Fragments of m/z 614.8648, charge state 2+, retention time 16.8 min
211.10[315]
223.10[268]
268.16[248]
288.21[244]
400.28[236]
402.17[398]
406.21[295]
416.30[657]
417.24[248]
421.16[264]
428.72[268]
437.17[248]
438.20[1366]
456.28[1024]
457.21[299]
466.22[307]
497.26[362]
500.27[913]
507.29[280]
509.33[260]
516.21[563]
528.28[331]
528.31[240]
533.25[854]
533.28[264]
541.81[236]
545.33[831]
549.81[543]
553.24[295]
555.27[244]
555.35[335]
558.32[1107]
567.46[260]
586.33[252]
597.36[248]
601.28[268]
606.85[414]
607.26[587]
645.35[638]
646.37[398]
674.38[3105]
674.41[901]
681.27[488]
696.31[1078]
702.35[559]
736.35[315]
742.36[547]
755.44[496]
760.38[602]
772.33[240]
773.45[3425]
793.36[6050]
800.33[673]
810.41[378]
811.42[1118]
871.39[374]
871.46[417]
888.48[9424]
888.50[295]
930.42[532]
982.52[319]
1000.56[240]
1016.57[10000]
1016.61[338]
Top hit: LVKDVEELRK
Assignment confidence: 99%
Modifications: none
Calculated mass: 1227.7187 Da
Explained intensity: 55%
Observed mass: 1227.715 Da
Stretches of unproven order: L8-R9
Fragment ions: {"y3": 416.30, "b4": 456.28, "y8-NH3++": 500.27, "y4-NH3": 528.31, "b9++": 541.81, "y4": 545.33, "y9-NH3++": 549.81, "b5": 555.35, "y9++": 558.32, "y5": 674.38, "y6-H2O": 755.44, "y6": 773.45, "y7": 888.48, "y8": 1016.57}
Probably mixed in: WNHPYPTC(+57.02)R/2 at m/z 615.77, with y4 533.25, y5 696.31, y6 793.36, y7 930.42

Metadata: The digesting enzyme was trypsin. Which instrument? timsTOF Pro.